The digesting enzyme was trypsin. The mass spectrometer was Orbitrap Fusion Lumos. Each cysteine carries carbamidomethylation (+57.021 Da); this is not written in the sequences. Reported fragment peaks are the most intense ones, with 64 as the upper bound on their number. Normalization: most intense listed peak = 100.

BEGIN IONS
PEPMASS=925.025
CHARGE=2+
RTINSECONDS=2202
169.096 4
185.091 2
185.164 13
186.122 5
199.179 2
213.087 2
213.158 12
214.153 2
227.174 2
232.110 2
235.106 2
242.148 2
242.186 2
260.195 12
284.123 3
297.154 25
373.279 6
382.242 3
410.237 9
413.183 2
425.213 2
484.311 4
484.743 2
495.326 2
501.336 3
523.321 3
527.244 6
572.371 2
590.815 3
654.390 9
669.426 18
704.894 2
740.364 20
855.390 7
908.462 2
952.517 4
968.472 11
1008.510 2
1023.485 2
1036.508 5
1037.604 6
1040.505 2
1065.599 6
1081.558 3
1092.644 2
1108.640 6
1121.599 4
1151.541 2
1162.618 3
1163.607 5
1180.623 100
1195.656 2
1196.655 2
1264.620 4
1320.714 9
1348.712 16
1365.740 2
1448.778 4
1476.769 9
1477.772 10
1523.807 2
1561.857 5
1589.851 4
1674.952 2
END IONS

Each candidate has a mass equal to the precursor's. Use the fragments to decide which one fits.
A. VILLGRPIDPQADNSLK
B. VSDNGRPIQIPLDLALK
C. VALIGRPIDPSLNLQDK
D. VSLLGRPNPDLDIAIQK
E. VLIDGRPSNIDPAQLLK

Select E (VLIDGRPSNIDPAQLLK).

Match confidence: 99%
Fragment matches:
169.096: int(PA)
185.091: int(PS)
185.164: a2
199.179: int(LI-CO)
213.087: int(DP)
213.158: b2
214.153: int(QL-CO)
227.174: int(LI)
242.148: int(QL)
242.186: y2-H2O
260.195: y2
284.123: int(DPA)
297.154: int(PAQ)
373.279: y3
410.237: int(PAQL)
484.311: y4-NH3
501.336: y4
523.321: int(PAQLL)
527.244: int(PSNID)
572.371: y5
590.815: b11++
654.390: b6
669.426: y6
704.894: y13++
952.517: b9
1037.604: a10
1065.599: b10
1162.618: b11-H2O
1163.607: b11-NH3
1180.623: b11
1195.656: y11
1196.655: y11 isotope
1320.714: a13
1348.712: b13
1448.778: a14
1476.769: b14
1477.772: b14 isotope
1523.807: y14
1561.857: a15
1589.851: b15